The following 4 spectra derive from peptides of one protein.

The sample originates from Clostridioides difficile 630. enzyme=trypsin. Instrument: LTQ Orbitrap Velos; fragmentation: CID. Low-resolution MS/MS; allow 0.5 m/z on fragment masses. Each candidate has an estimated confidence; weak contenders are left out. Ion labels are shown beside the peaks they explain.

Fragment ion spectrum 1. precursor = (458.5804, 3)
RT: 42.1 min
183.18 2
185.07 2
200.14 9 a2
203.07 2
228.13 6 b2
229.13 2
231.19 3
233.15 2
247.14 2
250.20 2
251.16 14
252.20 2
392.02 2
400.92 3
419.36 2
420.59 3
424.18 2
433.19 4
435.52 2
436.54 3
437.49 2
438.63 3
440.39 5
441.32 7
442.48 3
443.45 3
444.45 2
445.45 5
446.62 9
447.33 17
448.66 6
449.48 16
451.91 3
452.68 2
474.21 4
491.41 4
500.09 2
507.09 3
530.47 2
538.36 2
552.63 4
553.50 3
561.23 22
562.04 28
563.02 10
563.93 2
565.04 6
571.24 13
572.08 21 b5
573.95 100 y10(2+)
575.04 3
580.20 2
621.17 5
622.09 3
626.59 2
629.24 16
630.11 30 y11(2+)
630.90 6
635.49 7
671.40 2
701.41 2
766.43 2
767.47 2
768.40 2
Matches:
  NLSKEEVEANIK (0.95)

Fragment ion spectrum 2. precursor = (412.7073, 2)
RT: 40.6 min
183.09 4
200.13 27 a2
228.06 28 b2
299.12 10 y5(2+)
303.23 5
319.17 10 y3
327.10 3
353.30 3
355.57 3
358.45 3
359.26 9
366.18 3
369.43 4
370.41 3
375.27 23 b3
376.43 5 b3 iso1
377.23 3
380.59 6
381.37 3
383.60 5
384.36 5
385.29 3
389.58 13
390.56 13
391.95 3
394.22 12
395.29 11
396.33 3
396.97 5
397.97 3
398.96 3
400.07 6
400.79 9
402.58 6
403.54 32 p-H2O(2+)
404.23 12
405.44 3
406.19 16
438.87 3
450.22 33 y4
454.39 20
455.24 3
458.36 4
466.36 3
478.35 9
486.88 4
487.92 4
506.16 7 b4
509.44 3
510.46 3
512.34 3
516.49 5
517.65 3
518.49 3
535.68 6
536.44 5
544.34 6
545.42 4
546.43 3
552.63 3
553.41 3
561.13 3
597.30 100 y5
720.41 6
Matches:
  NLFMGSR (0.95)

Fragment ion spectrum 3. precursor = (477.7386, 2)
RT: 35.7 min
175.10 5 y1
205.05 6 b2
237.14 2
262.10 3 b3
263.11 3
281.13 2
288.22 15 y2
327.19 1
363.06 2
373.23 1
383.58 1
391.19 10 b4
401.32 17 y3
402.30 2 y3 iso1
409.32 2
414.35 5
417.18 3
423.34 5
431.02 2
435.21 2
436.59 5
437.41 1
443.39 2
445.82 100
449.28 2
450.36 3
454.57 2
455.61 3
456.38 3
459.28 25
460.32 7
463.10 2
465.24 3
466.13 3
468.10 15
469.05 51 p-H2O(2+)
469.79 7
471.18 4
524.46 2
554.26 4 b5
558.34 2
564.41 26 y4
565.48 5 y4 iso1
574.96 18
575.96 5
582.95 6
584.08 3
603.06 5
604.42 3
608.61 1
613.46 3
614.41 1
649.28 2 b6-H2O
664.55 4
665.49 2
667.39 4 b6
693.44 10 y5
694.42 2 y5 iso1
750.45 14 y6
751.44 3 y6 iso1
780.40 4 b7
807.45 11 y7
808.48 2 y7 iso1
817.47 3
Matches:
  M[Oxidation]GGEYILR (0.99)

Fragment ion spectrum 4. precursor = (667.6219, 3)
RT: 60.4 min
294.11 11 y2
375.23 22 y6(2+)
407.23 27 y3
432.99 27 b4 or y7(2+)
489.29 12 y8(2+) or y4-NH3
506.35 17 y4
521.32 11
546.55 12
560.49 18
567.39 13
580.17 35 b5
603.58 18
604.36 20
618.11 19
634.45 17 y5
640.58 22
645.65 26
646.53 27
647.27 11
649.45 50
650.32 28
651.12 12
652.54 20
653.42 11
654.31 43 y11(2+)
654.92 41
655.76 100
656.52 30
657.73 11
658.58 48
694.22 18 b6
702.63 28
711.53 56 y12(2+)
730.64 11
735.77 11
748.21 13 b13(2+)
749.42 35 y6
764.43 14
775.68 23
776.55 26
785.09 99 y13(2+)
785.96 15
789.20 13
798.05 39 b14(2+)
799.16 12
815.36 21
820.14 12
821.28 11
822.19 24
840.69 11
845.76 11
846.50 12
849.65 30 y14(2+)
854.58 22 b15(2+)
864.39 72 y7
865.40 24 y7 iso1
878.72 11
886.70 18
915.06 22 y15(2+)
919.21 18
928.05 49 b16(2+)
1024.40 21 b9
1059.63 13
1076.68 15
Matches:
  GDMEFNTNDLDDQVLM[Oxidation]K (0.99)

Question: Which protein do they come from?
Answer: Glutamate--tRNA ligase (gltX, Q18CD6).

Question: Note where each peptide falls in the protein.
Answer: MGGEYILR (33-40), NLSKEEVEANIK (143-154), GDMEFNTNDLDDQVLMK (179-195), NLFMGSR (451-457).

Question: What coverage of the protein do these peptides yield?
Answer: 44 of 493 residues (9%).